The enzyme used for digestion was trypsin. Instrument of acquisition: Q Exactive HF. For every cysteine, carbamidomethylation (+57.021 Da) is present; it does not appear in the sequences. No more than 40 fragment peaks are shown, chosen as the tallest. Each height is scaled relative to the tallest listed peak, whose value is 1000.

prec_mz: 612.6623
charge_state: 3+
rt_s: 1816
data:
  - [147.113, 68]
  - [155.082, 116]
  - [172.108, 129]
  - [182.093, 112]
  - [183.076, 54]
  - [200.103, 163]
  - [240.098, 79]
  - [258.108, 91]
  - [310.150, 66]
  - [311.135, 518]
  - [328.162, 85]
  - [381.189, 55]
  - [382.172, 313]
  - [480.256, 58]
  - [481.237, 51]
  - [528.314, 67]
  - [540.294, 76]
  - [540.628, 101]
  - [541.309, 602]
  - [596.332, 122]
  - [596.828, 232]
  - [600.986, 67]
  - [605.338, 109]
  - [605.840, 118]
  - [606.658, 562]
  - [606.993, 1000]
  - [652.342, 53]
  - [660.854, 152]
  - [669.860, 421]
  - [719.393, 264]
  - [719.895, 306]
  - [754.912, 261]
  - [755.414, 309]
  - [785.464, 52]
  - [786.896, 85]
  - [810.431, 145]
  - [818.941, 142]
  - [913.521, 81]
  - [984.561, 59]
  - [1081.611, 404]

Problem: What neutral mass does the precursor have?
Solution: The calculation (m/z − 1.00728) × 3 returns 1834.965 Da.

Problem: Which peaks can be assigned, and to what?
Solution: 147.113 y1, 528.314 y5, 785.464 y7, 913.521 y8, 984.561 y9, 1081.611 y10, 541.309 y10^2, 605.338 y11^2, 669.860 y12^2, 719.393 y13^2, 754.912 y14^2, 818.941 y15^2, 200.103 b2, 328.162 b3, 596.332 y11-H2O^2, 596.828 y11-NH3^2, 660.854 y12-H2O^2, 810.431 y15-NH3^2, 182.093 b2-H2O, 183.076 b2-NH3, 310.150 b3-H2O, 311.135 b3-NH3, 381.189 b4-H2O, 382.172 b4-NH3, 480.256 b5-H2O, 481.237 b5-NH3, 786.896 b15-H2O^2, 172.108 a2, 606.658 parent-H2O^3, 606.993 parent-NH3^3, 240.098 internal EQ-H2O, 258.108 internal EQ, 605.840 y11^2 isotope, 719.895 y13^2 isotope, 755.414 y14^2 isotope

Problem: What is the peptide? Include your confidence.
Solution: QAQAVEQPAQTRPANVK
Match confidence: 0.99

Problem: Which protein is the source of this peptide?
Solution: KxYKxGKxW signal peptide domain-containing protein (JH395_08310, A0AAX1K6T1, Lactiplantibacillus plantarum), residues 2138 to 2154; number of other genes with the same peptide: 3.

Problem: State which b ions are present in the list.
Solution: b2 and b3.

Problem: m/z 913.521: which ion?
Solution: The peak at m/z 913.521 is assigned to y8, which represents the last 8 residues (QTRPANVK), charge 1+.